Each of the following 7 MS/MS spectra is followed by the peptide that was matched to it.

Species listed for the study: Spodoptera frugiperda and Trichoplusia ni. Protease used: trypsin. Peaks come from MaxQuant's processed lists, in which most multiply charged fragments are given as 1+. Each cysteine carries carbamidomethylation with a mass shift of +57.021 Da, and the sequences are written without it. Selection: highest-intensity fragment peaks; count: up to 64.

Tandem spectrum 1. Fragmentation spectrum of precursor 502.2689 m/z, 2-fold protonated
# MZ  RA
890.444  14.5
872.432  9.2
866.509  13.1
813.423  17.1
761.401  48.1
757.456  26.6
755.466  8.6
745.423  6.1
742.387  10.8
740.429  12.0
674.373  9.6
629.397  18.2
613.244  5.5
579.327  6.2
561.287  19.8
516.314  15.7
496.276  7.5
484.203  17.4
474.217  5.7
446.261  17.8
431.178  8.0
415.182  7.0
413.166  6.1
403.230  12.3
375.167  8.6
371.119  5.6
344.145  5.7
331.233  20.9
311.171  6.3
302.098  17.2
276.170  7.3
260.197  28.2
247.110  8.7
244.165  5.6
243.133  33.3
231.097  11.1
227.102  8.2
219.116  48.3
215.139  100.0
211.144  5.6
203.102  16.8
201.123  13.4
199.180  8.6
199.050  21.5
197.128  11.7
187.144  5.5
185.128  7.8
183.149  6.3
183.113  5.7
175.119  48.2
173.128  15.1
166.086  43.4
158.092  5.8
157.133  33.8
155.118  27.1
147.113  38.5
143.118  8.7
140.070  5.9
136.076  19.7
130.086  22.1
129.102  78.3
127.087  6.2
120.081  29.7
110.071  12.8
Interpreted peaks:
m/z 147.113: y1 +K
m/z 260.197: y2 +L
m/z 331.233: y3 +A
m/z 446.261: y4 +D
m/z 561.287: y5 +D
m/z 674.373: y6 +L
m/z 761.401: y7 +S
m/z 890.444: y8 +E
m/z 243.133: b2 +LE
m/z 129.102: y1-18
m/z 130.086: y1-17
m/z 872.432: y8-18
m/z 215.139: a2
m/z 302.098: int. DDA
m/z 344.145: int. LDD
m/z 415.182: int. LDDA
m/z 431.178: int. SLDD
Match: LESLDDALK, 99%
Elemental formula: C43H74N10O17 | Explained intensity: 42% | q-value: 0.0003 | Order taken from the database: none

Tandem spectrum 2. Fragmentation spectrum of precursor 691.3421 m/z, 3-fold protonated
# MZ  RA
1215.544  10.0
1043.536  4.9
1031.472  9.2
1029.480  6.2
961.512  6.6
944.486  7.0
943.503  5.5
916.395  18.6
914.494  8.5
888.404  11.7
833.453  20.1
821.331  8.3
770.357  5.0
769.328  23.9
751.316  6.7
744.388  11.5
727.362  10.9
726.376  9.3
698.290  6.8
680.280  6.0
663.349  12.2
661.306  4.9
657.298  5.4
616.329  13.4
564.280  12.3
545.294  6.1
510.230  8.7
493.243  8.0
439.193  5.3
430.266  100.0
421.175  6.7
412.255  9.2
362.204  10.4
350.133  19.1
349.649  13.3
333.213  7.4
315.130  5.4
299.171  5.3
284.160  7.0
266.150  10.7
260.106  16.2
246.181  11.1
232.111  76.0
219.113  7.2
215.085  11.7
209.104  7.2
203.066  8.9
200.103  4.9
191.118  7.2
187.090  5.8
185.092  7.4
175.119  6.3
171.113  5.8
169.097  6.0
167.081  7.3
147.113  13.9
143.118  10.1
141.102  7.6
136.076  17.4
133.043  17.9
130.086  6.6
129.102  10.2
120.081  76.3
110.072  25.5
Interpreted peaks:
m/z 147.113: y1 +K
m/z 246.181: y2 +V
m/z 333.213: y3 +S
m/z 430.266: y4 +P
m/z 545.294: y5 +D
m/z 616.329: y6 +A
m/z 744.388: y7 +Q
m/z 914.494: y9 +GL
m/z 1043.536: y10 +E
m/z 260.106: b2 +CV
m/z 698.290: b6
m/z 349.649: b6^2
m/z 769.328: b7 +A
m/z 916.395: b8 +F
m/z 1029.480: b9 +L
m/z 1215.544: b11 +EG
m/z 129.102: y1-18
m/z 130.086: y1-17
m/z 412.255: y4-18
m/z 726.376: y7-18
m/z 727.362: y7-17
m/z 680.280: b6-18
m/z 751.316: b7-18
m/z 133.043: a1
m/z 232.111: a2
m/z 888.404: a8
m/z 143.118: int. GL-28
m/z 167.081: int. PS-18
m/z 171.113: int. GL
m/z 185.092: int. PS
m/z 191.118: int. AF-28
m/z 200.103: int. QA
m/z 209.104: int. AH
m/z 219.113: int. AF
m/z 266.150: int. PSV-18
m/z 284.160: int. PSV
m/z 299.171: int. GLQ
m/z 315.130: int. QAD
m/z 439.193: int. ETAH
m/z 110.072: immonium H
m/z 120.081: immonium F
Match: CVETAHAFLEGLQADPSVK, 99%
Elemental formula: C90H142N24O30S | Explained intensity: 75% | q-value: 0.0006 | Order taken from the database: C1-V2, E3-H6

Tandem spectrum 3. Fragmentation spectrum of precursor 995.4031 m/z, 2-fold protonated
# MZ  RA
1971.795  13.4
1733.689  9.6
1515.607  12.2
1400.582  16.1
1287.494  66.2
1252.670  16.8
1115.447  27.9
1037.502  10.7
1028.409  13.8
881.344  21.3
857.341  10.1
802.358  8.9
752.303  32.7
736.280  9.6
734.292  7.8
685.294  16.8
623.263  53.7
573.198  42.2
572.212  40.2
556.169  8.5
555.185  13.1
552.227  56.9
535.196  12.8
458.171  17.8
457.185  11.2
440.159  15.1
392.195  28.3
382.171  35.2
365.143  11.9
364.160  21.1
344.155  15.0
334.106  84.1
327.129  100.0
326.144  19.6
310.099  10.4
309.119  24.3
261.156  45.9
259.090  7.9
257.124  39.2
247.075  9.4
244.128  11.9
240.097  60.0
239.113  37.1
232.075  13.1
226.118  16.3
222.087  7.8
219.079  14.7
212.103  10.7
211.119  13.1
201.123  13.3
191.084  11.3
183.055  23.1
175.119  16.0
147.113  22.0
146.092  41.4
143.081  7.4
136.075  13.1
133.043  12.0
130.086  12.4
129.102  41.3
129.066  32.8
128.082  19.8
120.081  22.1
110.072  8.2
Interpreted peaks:
m/z 147.113: y1 +K
m/z 261.156: y2 +N
m/z 392.195: y3 +M
m/z 552.227: y4 +C
m/z 623.263: y5 +A
m/z 752.303: y6 +E
m/z 881.344: y7 +E
m/z 1028.409: y8 +F
m/z 1115.447: y9 +S
m/z 1287.494: y11 +GD
m/z 1400.582: y12 +I
m/z 1515.607: y13 +D
m/z 1733.689: y15 +SM
m/z 257.124: b2 +QQ
m/z 344.155: b3 +S
m/z 129.102: y1-18
m/z 130.086: y1-17
m/z 244.128: y2-17
m/z 535.196: y4-17
m/z 734.292: y6-18
m/z 239.113: b2-18
m/z 240.097: b2-17
m/z 326.144: b3-18
m/z 327.129: b3-17
m/z 457.185: b4-18
m/z 458.171: b4-17
m/z 572.212: b5-18
m/z 573.198: b5-17
m/z 685.294: b6-18
m/z 857.341: b8-18
m/z 191.084: int. SM-28
m/z 219.079: int. SM
m/z 232.075: int. AC
m/z 247.075: int. MD
m/z 259.090: int. EE
m/z 334.106: int. SMD
m/z 120.081: immonium F
m/z 133.043: immonium C(cam)
Match: QQSMDIGDSFEEACMNK, 99%
Elemental formula: C79H124N22O32S3 | Explained intensity: 72% | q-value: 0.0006 | Order taken from the database: G7-D8

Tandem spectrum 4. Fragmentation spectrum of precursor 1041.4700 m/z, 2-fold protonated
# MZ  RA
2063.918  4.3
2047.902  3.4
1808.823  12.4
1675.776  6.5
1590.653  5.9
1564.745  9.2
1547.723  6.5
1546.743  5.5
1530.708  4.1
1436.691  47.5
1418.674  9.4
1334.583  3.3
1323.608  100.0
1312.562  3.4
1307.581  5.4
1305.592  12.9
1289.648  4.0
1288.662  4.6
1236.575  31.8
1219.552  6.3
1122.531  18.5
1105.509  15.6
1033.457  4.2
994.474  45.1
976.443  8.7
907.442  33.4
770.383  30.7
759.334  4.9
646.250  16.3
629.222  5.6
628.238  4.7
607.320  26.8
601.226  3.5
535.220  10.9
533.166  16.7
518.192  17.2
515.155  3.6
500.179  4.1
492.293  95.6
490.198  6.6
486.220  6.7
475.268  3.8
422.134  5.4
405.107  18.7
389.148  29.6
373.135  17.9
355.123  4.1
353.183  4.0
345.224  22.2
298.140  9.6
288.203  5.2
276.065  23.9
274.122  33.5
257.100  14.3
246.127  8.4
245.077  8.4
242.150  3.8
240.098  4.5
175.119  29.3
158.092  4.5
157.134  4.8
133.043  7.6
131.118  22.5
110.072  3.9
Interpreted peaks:
m/z 175.119: y1 +R
m/z 288.203: y2 +L
m/z 345.224: y3 +G
m/z 492.293: y4 +F
m/z 607.320: y5 +D
m/z 770.383: y6 +Y
m/z 907.442: y7 +H
m/z 994.474: y8 +S
m/z 1122.531: y9 +Q
m/z 1236.575: y10 +N
m/z 1323.608: y11 +S
m/z 1436.691: y12 +L
m/z 1564.745: y13 +Q
m/z 1808.823: y15 +DE
m/z 274.122: b2 +LC
m/z 389.148: b3 +D
m/z 518.192: b4 +E
m/z 646.250: b5 +Q
m/z 759.334: b6 +L
m/z 1312.562: b11
m/z 1590.653: b13 +YD
m/z 158.092: y1-17
m/z 475.268: y4-17
m/z 1105.509: y9-17
m/z 1219.552: y10-17
m/z 1305.592: y11-18
m/z 1418.674: y12-18
m/z 1546.743: y13-18
m/z 1547.723: y13-17
m/z 1675.776: y14-18
m/z 500.179: b4-18
m/z 628.238: b5-18
m/z 629.222: b5-17
m/z 246.127: a2
m/z 490.198: a4
m/z 242.150: int. QL
m/z 245.077: int. DE
m/z 276.065: int. CD
m/z 355.123: int. DEQ-18
m/z 373.135: int. DEQ
m/z 405.107: int. CDE
m/z 486.220: int. DEQL
m/z 533.166: int. CDEQ
m/z 110.072: immonium H
m/z 133.043: immonium C(cam)
Match: LCDEQLSNQSHYDFGLR, 99%
Elemental formula: C88H132N26O31S | Explained intensity: 87% | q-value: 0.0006 | Order taken from the database: L1-C2

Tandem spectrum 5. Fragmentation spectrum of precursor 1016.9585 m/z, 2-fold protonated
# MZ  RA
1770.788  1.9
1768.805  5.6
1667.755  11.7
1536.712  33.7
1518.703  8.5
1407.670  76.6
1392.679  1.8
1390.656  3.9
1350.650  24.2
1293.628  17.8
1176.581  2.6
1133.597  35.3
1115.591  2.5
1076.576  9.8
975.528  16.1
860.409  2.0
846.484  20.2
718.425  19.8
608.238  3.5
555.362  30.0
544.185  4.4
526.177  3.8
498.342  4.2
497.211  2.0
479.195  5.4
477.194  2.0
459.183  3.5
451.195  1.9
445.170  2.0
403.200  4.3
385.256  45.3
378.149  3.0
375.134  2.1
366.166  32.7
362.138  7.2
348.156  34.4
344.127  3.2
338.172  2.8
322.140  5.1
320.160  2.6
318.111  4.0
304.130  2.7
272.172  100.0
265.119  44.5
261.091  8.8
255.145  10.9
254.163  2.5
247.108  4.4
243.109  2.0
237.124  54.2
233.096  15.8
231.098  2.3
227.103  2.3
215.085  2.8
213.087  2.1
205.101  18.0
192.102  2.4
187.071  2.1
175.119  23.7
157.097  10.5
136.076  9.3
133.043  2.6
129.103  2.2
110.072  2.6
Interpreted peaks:
m/z 175.119: y1 +R
m/z 272.172: y2 +P
m/z 385.256: y3 +I
m/z 498.342: y4 +I
m/z 555.362: y5 +G
m/z 718.425: y6 +Y
m/z 846.484: y7 +Q
m/z 975.528: y8 +E
m/z 1076.576: y9 +T
m/z 1133.597: y10 +G
m/z 1293.628: y11 +C
m/z 1350.650: y12 +G
m/z 1407.670: y13 +G
m/z 1536.712: y14 +E
m/z 1667.755: y15 +M
m/z 1768.805: y16 +T
m/z 265.119: b2 +TY
m/z 366.166: b3 +T
m/z 497.211: b4 +M
m/z 254.163: y2-18
m/z 255.145: y2-17
m/z 1115.591: y10-18
m/z 1390.656: y13-17
m/z 1518.703: y14-18
m/z 247.108: b2-18
m/z 348.156: b3-18
m/z 479.195: b4-18
m/z 608.238: b5-18
m/z 237.124: a2
m/z 338.172: a3
m/z 187.071: int. EG
m/z 205.101: int. TM-28
m/z 213.087: int. TE-18
m/z 215.085: int. TM-18
m/z 231.098: int. TE
m/z 233.096: int. TM
m/z 261.091: int. ME
m/z 318.111: int. MEG
m/z 344.127: int. TME-18
m/z 362.138: int. TME
m/z 375.134: int. MEGG
m/z 133.043: immonium C(cam)
m/z 136.076: immonium Y
Match: TYTMEGGCGTEQYGIIPR, 99%
Elemental formula: C86H133N23O30S2 | Explained intensity: 92% | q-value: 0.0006 | Order taken from the database: T1-Y2

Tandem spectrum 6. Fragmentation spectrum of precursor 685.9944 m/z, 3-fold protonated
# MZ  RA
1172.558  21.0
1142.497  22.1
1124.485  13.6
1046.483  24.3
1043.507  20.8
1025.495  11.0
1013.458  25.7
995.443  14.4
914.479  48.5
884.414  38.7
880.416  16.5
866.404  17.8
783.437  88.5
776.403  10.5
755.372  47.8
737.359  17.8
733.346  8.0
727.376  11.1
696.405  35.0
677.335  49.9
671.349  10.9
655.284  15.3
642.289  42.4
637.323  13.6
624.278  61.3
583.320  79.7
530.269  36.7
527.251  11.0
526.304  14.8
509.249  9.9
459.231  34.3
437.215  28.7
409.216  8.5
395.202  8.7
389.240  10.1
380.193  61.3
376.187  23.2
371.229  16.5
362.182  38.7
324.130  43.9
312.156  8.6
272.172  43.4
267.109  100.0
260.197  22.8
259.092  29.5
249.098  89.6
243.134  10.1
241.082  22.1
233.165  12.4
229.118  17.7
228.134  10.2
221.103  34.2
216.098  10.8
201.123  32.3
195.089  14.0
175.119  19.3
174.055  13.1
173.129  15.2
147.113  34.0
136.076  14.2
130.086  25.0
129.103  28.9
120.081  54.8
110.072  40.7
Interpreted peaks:
m/z 147.113: y1 +K
m/z 260.197: y2 +I
m/z 389.240: y3 +E
m/z 526.304: y4 +H
m/z 583.320: y5 +G
m/z 696.405: y6 +I
m/z 783.437: y7 +S
m/z 914.479: y8 +M
m/z 1172.558: y10 +EE
m/z 267.109: b2 +EH
m/z 380.193: b3 +L
m/z 642.289: b5 +FD
m/z 755.372: b6 +L
m/z 884.414: b7 +E
m/z 1013.458: b8 +E
m/z 1142.497: b9 +E
m/z 129.103: y1-18
m/z 130.086: y1-17
m/z 371.229: y3-18
m/z 249.098: b2-18
m/z 362.182: b3-18
m/z 509.249: b4-18
m/z 624.278: b5-18
m/z 737.359: b6-18
m/z 866.404: b7-18
m/z 995.443: b8-18
m/z 1124.485: b9-18
m/z 727.376: a6
m/z 173.129: int. SI-28
m/z 195.089: int. GH
m/z 201.123: int. SI
m/z 229.118: int. DL
m/z 241.082: int. EE-18
m/z 243.134: int. LE
m/z 259.092: int. EE
m/z 324.130: int. GHE
m/z 376.187: int. LFD
m/z 395.202: int. SIGH
m/z 437.215: int. IGHE
m/z 110.072: immonium H
m/z 120.081: immonium F
Match: EHLFDLEEEMSIGHEIK, 99%
Elemental formula: C90H138N22O31S | Explained intensity: 76% | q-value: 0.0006 | Order taken from the database: E1-H2, F4-D5

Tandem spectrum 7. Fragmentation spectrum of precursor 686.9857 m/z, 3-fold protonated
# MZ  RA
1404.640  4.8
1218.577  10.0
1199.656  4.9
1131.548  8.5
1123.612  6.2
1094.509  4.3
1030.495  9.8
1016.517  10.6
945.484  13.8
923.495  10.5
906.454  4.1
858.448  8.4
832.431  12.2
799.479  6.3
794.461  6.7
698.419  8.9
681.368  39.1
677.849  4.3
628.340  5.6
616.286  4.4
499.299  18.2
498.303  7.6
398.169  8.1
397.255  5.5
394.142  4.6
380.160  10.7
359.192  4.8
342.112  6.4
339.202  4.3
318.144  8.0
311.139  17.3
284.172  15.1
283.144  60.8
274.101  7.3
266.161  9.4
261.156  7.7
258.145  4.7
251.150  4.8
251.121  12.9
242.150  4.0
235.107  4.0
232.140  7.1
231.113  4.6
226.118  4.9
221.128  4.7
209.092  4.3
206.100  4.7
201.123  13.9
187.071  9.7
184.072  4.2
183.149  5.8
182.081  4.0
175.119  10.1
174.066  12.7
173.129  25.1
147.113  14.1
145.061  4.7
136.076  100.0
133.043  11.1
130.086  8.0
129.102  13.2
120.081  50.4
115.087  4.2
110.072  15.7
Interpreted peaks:
m/z 147.113: y1 +K
m/z 284.172: y2 +H
m/z 397.255: y3 +L
m/z 498.303: y4 +T
m/z 698.419: y6 +SL
m/z 858.448: y7 +C
m/z 945.484: y8 +S
m/z 1016.517: y9 +A
m/z 1131.548: y10 +D
m/z 1218.577: y11 +S
m/z 1404.640: y13 +GE
m/z 311.139: b2 +YF
m/z 398.169: b3 +S
m/z 129.102: y1-18
m/z 130.086: y1-17
m/z 266.161: y2-18
m/z 380.160: b3-18
m/z 283.144: a2
m/z 145.061: int. GS
m/z 173.129: int. SL-28
m/z 187.071: int. GE
m/z 201.123: int. SL
m/z 235.107: int. FS
m/z 251.150: int. LH
m/z 258.145: int. SLG
m/z 274.101: int. SGE
m/z 110.072: immonium H
m/z 120.081: immonium F
m/z 133.043: immonium C(cam)
m/z 136.076: immonium Y
Match: YFSLGSGESDASCSLTLHK, 99%
Elemental formula: C88H135N23O32S | Explained intensity: 65% | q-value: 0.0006 | Order taken from the database: Y1-F2, L4-S6, G7-E8, S14-L15